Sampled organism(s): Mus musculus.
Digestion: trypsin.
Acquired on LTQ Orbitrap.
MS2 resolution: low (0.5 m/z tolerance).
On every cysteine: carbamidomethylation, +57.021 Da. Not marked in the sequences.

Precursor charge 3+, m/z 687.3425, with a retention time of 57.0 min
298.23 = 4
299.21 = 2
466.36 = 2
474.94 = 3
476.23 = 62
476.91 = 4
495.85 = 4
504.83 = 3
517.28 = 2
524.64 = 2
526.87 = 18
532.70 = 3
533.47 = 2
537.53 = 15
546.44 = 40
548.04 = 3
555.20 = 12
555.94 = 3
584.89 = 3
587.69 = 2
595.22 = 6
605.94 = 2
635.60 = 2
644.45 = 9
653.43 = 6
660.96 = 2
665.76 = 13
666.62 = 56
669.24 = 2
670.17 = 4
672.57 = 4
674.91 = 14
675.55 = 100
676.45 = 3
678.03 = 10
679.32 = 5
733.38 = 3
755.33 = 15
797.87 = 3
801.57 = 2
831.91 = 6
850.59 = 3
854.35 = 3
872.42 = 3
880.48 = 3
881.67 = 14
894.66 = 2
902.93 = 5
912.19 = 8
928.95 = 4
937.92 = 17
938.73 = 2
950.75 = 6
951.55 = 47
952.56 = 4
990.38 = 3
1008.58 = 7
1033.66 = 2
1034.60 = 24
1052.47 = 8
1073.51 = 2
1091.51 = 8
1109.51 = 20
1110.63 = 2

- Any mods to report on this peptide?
  Yes; a heavy SILAC label on R19.

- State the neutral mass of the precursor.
  2059.006 Da, which is the difference m/z − 1.00728 multiplied by 3.

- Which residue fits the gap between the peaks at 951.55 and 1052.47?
  The gap comes to 100.92. The residue that fits is threonine (T), residue mass 101.05.

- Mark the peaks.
  476.23: y8^2+ | 951.55: y8 | 546.44: b11-H2O^2+ | 1109.51: b11 | 526.87: y9^2+ | 937.92: y17^2+ | 755.33: y6 | 881.67: y16^2+ | 555.20: b11^2+ or y15^3+ | 644.45: b13-H2O^2+ | 1091.51: b11-H2O | 912.19: b17^2+ | 1052.47: y9 | 1008.58: b10 | 831.91: y15^2+ | 653.43: b13^2+ | 595.22: y5 | 952.56: y8 isotope | 504.83: b10^2+ | 733.38: b14^2+ | 850.59: b8 | 797.87: b15^2+ | 854.35: y7 | 466.36: y4 | 1110.63: b11 isotope | 605.94: y11^2+

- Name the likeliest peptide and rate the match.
  * NALVSHLDGTTPVCEDIGR[Label:13C(6)]: 99%

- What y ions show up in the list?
  y4, y5, y6, y7, y8, y9, y11, y15, y16 and y17.